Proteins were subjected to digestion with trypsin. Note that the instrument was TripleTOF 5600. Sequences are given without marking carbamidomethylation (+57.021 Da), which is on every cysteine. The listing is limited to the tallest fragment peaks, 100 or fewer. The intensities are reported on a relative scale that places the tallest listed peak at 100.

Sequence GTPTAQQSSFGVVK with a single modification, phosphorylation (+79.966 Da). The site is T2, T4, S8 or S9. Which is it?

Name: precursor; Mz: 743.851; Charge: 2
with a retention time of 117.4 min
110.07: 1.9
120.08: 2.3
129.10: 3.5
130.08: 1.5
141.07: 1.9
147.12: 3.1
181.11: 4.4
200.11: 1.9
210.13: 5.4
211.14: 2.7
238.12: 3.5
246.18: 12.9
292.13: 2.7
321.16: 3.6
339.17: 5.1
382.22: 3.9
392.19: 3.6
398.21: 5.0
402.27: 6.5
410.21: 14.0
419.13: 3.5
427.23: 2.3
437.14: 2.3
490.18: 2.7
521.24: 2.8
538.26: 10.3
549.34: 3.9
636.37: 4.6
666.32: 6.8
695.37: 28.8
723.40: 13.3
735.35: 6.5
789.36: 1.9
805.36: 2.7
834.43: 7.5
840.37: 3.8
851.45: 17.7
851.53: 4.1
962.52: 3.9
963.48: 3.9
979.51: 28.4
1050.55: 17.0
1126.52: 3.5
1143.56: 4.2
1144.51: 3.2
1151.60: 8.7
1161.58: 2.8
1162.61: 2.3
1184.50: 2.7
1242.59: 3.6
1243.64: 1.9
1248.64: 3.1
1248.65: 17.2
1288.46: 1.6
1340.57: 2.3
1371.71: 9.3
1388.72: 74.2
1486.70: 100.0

The modification is assigned to T2: GT[Phospho]PTAQQSSFGVVK. What is seen for y11 at 1151.60 and y12 at 1248.65 fits T2 and does not fit T4. Take y8 at 851.45, y9 at 979.51 and y12 at 1248.65: this evidence fits T2 and not S8. Ion(s) y8 at 851.45, y9 at 979.51 and y12 at 1248.65: match for T2, no match for S9.

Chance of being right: 99%
Peak labels: [(130.08, "y1-NH3"), (238.12, "b3-H3PO4"), (246.18, "y2"), (292.13, "int(SFG)"), (339.17, "b4-H3PO4"), (402.27, "y4"), (410.21, "b5-H3PO4"), (419.13, "b4-H2O"), (437.14, "b4"), (538.26, "b6-H3PO4"), (549.34, "y5"), (636.37, "y6"), (666.32, "b7-H3PO4"), (723.40, "y7"), (834.43, "y8-NH3"), (840.37, "b9-H3PO4"), (851.45, "y8"), (979.51, "y9"), (1050.55, "y10"), (1151.60, "y11"), (1242.59, "b13-H3PO4"), (1248.65, "y12"), (1340.57, "b13")]